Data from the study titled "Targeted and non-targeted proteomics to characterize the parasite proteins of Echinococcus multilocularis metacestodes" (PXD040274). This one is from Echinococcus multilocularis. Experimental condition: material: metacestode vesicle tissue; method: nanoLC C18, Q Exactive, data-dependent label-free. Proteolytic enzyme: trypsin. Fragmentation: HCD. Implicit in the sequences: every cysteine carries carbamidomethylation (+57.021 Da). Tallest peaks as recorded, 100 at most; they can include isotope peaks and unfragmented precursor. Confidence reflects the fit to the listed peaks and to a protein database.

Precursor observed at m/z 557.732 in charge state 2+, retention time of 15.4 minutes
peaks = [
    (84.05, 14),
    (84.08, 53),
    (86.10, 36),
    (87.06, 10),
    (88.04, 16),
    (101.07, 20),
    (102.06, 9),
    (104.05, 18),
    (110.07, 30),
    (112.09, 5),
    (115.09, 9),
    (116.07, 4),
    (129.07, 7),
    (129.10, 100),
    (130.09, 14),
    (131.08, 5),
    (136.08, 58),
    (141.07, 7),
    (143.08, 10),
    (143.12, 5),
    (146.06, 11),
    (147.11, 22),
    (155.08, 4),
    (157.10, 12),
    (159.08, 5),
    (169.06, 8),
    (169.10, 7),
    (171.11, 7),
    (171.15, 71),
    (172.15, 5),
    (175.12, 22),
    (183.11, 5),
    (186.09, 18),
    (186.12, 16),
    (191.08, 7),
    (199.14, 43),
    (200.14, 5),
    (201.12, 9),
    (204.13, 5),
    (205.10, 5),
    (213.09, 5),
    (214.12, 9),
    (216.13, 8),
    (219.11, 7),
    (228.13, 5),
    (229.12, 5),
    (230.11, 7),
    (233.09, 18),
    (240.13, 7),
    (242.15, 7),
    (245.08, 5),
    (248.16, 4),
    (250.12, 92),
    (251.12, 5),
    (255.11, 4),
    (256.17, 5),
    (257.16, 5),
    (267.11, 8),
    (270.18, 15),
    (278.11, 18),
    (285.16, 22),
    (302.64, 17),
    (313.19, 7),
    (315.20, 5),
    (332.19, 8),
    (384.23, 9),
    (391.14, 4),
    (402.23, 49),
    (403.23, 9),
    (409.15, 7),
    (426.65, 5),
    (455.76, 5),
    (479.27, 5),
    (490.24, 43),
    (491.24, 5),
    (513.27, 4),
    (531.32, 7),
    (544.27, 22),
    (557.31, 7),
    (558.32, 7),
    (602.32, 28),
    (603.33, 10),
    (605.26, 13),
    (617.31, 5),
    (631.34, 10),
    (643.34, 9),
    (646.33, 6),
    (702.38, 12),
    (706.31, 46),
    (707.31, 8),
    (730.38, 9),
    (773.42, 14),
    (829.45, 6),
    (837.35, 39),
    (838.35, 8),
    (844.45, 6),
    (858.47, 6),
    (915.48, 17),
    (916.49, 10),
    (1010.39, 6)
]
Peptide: NYMTDSNNR
P(correct): 0.99
Monoisotopic mass: 1113.4509 Da
Intensity explained: 28%
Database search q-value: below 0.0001
Protein: Heterolocus tagous nuclear ribonucleoprotein l (EmuJ_001116900, A0A068YF47)
Location: 526-534
Observed mass: 1113.449 Da
Peak assignments: y1 (175.12), y4 (490.24), y5 (605.26), y6 (706.31), y7 (837.35), b2 (278.11), b3 (409.15), b3-H2O (391.14), a1 (87.06), a2 (250.12), imm. D (88.04), imm. M (104.05), imm. R-NH3 (112.09), imm. Y (136.08), a2 13C (251.12), y4 13C (491.24), y6 13C (707.31), y7 13C (838.35)
Probable second peptide in the scan: VGQVQPTAGTR/2 at m/z 557.30, with b2 (157.10), b3 (285.16), b4 (384.23), y6 (602.32), y7 (730.38), y8 (829.45)